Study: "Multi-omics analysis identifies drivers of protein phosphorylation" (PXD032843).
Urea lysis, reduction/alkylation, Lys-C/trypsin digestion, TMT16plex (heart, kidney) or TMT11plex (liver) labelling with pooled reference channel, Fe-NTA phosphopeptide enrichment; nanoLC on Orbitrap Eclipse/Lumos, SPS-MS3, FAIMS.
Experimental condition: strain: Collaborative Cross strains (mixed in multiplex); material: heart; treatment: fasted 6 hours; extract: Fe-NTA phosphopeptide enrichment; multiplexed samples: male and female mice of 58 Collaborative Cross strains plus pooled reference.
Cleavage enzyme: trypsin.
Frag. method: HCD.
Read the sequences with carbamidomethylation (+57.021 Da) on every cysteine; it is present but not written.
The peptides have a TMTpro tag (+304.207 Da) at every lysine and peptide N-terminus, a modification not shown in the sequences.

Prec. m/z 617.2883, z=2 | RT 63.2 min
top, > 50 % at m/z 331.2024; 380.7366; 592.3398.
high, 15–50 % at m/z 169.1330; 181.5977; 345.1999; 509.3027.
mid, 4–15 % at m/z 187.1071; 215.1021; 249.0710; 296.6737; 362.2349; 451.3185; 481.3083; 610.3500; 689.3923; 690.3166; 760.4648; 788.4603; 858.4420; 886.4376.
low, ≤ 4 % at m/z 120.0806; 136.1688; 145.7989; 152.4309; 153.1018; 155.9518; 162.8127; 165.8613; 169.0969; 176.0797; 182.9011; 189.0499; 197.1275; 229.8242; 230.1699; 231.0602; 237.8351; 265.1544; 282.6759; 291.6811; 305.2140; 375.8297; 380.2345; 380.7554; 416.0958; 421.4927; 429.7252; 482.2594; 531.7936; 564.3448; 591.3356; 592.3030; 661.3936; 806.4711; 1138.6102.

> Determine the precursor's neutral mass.
1232.562 Da [(m/z − 1.00728) × 2].

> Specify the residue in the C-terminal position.
Aspartate, i.e. D.

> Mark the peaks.
120.0806 = immonium F; 231.0602 = y2-H2O; 249.0710 = y2; 305.2140 = whole tag; 362.2349 = b1; 481.3083 = a2; 509.3027 = b2; 592.3398 = b3-H3PO4; 689.3923 = b4-H3PO4; 690.3166 = b3; 788.4603 = b5-H3PO4; 858.4420 = a5; 886.4376 = b5

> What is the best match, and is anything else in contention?
1. GFT[Phospho]PVVDD	0.99

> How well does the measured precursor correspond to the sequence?
The deviation from the calculated m/z of 617.2898 is -2.5 ppm.

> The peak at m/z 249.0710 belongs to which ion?
Ion: y2. m/z: 249.0710. Corresponds to the last 2 residues (DD), charge 1+.

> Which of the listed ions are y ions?
y2.